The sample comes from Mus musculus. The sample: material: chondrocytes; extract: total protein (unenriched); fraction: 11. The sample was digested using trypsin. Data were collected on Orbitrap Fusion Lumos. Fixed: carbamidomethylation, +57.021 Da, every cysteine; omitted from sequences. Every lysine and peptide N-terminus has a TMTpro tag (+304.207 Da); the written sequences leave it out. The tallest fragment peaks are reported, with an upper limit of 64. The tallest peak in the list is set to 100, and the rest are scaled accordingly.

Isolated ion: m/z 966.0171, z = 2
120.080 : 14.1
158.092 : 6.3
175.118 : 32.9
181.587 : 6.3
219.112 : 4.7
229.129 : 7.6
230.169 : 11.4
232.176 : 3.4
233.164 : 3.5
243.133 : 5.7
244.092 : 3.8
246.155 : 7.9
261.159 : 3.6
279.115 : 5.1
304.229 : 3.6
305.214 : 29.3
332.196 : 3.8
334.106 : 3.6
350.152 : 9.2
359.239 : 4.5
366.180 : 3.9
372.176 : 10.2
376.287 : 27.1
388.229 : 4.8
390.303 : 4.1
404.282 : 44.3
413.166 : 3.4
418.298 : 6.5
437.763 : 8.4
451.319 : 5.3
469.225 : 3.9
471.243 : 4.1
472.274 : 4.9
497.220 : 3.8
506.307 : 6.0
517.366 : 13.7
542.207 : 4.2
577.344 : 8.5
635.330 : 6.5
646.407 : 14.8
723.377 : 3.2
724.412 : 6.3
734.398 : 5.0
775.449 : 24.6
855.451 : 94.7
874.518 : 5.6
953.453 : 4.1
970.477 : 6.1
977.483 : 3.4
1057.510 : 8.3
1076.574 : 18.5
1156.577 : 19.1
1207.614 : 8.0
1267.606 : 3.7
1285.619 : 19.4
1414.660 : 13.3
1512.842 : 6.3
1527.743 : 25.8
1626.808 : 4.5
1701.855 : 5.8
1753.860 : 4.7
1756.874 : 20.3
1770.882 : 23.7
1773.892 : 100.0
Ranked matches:
1. VIEEVSDMFAFIAR: 99%
Modifications: only the fixed ones; Molecular formula: C82[13C]7H140N18[15N]2O25S; Explained intensity: 68%; Bonds covered: 13 of 13; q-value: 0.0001; Organism: Mus musculus; Observed mass: 1930.020 Da
Annotation: 175.118 y1 | 246.155 y2 | 359.239 y3 | 506.307 y4 | 577.344 y5 | 724.412 y6 | 855.451 y7 | 970.477 y8 | 1057.510 y9 | 1156.577 y10 | 1285.619 y11 | 1414.660 y12 | 1527.743 y13 | 404.282 b1 | 517.366 b2 | 646.407 b3 | 775.449 b4 | 874.518 b5 | 1076.574 b7 | 1207.614 b8 | 158.092 y1-NH3 | 229.129 y2-NH3 | 953.453 y8-NH3 | 1267.606 y11-H2O | 376.287 a1 | 219.112 int FA | 233.164 int FI-CO | 243.133 int IE | 261.159 int FI | 279.115 int MF | 332.196 int AFI | 334.106 int SDM | 350.152 int MFA | 366.180 int FAF | 372.176 int IEE | 471.243 int IEEV | 497.220 int MFAF | 120.080 immonium F | 305.214 tag ion